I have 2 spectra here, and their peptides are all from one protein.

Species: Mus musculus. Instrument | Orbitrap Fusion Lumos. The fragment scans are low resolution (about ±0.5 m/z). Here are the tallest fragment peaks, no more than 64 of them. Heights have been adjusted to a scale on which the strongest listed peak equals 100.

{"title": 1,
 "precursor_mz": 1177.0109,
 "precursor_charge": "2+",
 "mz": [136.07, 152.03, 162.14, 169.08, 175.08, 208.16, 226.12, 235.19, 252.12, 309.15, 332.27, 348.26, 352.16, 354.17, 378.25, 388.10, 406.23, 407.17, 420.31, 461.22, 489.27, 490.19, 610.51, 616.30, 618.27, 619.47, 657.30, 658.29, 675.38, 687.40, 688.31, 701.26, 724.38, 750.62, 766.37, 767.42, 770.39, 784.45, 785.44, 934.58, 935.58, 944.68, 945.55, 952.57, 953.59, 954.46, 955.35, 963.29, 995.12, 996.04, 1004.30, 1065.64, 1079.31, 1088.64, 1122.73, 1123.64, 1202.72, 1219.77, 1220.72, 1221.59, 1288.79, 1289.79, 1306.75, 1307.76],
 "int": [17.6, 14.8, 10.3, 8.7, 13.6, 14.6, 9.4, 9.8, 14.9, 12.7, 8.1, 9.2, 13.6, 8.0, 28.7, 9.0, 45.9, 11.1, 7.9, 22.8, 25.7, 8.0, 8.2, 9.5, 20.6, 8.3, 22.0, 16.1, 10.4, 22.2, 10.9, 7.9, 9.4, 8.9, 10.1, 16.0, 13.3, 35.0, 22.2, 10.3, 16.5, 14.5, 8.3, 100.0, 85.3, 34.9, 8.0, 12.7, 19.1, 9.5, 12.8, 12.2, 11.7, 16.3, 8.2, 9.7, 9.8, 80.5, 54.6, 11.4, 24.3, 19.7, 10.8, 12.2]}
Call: APT[Phospho]PGGGHPDS[Phospho]PGLPAPAGQQQR (99%)
Marked peaks:
- b2, 169.08
- y1, 175.08
- b3-98, 252.12
- b5-98, 406.23
- b5-98+i, 407.17
- y12(2+), 610.51
- y5, 616.30
- b7, 618.27
- b8-98, 657.30
- y6, 687.40
- y6+i, 688.31
- y7-18, 766.37
- y7-17, 767.42
- y7, 784.45
- y7+i, 785.44
- y9-18, 934.58
- y9, 952.57
- y10, 1065.64
- y11, 1122.73
- y12-17, 1202.72
- y12, 1219.77
- y12+i, 1220.72
- y13-98, 1288.79
- y13-98+i, 1289.79

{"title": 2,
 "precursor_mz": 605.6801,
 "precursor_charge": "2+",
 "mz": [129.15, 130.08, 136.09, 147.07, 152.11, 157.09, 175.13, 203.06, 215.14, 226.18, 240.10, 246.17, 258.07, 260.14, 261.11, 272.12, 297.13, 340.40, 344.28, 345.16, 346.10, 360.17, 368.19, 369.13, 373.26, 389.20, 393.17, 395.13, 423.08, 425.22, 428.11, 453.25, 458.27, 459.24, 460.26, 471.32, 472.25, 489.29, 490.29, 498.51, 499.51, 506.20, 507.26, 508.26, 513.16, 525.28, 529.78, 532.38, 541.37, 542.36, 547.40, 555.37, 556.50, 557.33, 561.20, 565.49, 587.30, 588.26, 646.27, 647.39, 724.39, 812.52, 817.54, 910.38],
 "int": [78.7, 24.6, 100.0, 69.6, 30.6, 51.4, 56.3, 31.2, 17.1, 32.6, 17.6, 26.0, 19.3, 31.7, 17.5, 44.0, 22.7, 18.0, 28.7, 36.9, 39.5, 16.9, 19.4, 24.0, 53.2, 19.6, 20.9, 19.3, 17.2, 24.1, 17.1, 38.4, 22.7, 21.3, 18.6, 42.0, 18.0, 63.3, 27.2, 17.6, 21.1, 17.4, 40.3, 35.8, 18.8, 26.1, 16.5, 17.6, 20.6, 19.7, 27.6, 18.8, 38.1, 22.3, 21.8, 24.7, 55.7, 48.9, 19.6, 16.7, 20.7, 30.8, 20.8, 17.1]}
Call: SDGES[Phospho]DS[Phospho]PEK (98%)
Marked peaks:
- y1-18, 129.15
- y1, 147.07
- a2, 175.13
- b2, 203.06
- b3, 260.14
- y3, 373.26
- b4, 389.20
- b5-98, 458.27
- prec-98(2+), 556.50
- y6-98, 724.39
- y8-98, 910.38

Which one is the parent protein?
Amyloid-beta A4 precursor protein-binding family A member 1 (Apba1, B2RUJ5).

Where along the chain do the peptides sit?
SDGESDSPEK (246-255), APTPGGGHPDSPGLPAPAGQQQR (307-329).

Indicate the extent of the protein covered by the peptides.
33/842 residues (4%).